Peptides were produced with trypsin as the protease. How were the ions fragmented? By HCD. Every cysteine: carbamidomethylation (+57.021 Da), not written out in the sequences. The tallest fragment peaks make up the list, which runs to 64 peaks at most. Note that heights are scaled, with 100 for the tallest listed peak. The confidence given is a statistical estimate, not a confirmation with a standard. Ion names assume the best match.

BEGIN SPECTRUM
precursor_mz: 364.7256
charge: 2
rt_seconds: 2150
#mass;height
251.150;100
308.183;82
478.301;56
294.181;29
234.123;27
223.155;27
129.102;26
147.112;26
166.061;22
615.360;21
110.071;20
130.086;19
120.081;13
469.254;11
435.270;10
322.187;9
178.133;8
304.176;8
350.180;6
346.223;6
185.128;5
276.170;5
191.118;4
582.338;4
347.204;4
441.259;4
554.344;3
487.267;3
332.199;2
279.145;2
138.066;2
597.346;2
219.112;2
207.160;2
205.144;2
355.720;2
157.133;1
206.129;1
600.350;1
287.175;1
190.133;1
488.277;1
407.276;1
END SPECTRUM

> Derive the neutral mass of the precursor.
Take the m/z, subtract 1.00728, multiply what remains by 2, and you get 727.437 Da.

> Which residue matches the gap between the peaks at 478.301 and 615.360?
A gap of 137.059 fits histidine (H), residue mass 137.059.

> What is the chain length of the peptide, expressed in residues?
A total of 6 residues.

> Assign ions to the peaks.
110.07 is immonium H, 120.08 is immonium F, 129.10 is y1-H2O, 130.09 is y1-NH3, 147.11 is y1, 157.13 is LA-CO internal, 185.13 is LA internal, 191.12 is AF-CO internal, 219.11 is AF internal, 223.16 is a2, 251.15 is b2, 276.17 is y2-H2O, 294.18 is y2, 308.18 is y5^2, 322.19 is HLA internal, 332.20 is LAF internal, 346.22 is b3-H2O, 347.20 is y3-H2O, 355.72 is p-H2O^2, 407.28 is a4, 435.27 is b4, 469.25 is HLAF internal, 478.30 is y4, 554.34 is a5, 582.34 is b5, 615.36 is y5

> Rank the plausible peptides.
LHLAFK - highly likely

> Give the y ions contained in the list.
y1, y2, y4 and y5.